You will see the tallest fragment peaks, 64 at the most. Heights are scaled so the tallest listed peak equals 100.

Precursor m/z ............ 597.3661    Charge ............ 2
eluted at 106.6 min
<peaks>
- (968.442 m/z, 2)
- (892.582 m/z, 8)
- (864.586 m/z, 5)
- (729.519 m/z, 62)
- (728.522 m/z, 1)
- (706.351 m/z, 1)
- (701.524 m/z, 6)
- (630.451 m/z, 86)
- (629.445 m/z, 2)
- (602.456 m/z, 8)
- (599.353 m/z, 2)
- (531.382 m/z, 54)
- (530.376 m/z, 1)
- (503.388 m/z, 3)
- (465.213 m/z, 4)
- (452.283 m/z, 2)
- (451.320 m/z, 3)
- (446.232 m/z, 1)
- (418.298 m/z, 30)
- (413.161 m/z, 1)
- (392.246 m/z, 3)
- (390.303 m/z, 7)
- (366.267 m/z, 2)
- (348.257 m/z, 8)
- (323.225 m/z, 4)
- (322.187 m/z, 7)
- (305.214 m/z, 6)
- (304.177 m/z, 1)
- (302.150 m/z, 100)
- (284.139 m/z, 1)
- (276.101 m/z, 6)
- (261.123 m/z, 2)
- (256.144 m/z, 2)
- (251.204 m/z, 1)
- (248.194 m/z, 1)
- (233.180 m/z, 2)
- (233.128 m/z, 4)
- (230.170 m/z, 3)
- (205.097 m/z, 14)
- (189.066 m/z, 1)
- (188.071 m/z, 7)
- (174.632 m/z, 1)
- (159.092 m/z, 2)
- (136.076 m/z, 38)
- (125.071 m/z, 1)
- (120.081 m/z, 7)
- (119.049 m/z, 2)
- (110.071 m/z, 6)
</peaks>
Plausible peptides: {"[+304.2071]-LLVVYPW": "99%"}
Molecular formula: C55[13C]7H93N9[15N]2O12; Calculated mass: 1192.7181 Da; Mass error: -0.4 ppm; Share of listed intensity explained: 84%; Bond coverage: 6 of 6; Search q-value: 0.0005; Measured neutral mass: 1192.718 Da; Specificity: one end was not made by the enzyme
Ion assignments: immonium Y (136.076), immonium W (159.092), y1 (205.097), internal YP-CO (233.128), internal YP (261.123), y2-H2O (284.139), y2 (302.150), intact tag (305.214), a1 (390.303), b1 (418.298), y3 (465.213), a2 (503.388), b2 (531.382), a3 (602.456), b3 (630.451), a4 (701.524), b4 (729.519), a5 (864.586), b5 (892.582)

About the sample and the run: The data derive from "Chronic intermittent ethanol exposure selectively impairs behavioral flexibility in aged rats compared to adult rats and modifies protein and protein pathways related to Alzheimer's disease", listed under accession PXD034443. Species sampled: Rattus norvegicus. Sample details: material: hippocampus; time: aged (70 weeks old at start); tmt mix: ethanol gavage and water gavage rats; fraction: 1. Digestion enzyme: trypsin. Source instrument: Q Exactive HF.